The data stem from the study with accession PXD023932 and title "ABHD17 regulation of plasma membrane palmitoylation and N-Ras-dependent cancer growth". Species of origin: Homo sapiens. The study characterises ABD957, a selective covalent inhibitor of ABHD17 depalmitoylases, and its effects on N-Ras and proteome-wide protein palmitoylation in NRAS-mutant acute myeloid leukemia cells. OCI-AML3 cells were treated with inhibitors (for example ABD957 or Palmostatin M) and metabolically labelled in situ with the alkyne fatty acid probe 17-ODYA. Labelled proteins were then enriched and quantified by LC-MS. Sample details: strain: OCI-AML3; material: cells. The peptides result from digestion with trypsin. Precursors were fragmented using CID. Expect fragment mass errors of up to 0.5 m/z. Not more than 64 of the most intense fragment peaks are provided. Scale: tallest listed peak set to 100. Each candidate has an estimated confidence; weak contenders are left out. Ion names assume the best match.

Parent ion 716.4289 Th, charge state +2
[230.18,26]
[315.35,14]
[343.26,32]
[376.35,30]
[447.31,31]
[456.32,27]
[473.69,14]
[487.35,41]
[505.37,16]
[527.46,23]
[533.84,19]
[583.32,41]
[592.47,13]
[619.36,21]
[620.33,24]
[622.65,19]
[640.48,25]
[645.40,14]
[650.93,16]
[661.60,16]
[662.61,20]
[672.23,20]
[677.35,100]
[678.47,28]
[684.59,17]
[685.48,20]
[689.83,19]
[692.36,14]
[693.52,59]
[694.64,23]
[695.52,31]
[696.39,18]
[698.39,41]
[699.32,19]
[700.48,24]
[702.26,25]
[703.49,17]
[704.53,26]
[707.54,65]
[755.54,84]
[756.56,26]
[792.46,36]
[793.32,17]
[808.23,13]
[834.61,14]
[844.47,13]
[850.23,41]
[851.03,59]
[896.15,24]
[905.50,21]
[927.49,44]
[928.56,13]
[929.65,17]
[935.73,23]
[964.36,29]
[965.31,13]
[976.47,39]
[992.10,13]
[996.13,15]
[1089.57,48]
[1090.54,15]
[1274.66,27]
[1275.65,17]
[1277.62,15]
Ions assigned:
* 315.35 = a1
* 343.26 = b1
* 376.35 = y1
* 456.32 = b2
* 505.37 = y2
* 527.46 = b3
* 620.33 = y3
* 640.48 = b4
* 677.35 = y4
* 678.47 = y4 M+1
* 707.54 = parent-H2O 2+
* 755.54 = b5
* 756.56 = b5 M+1
* 792.46 = y5
* 793.32 = y5 M+1
* 905.50 = y6
* 927.49 = b7
* 928.56 = b7 M+1
* 976.47 = y7
* 1089.57 = y8
* 1090.54 = y8 M+1
Best match: (tmt)-IIALDGDT(fo)K(tmt) (confidence 0.90)
Modified residues: a TMT 6/10/11-plex tag on the N-terminus, formylation on T8 and a TMT 6/10/11-plex tag on K9 | Molecular formula: C58[13C]8H112N12[15N]2O20 | Theoretical neutral mass: 1430.8386 Da | Error: +3.2 ppm | Backbone bonds with an ion: 8 of 8 | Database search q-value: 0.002 | From protein: Transketolase (TKT, P29401) | Residues: 335-343 | Organism: Homo sapiens | Neutral mass: 1430.843 Da | Residues whose order the peaks leave open: none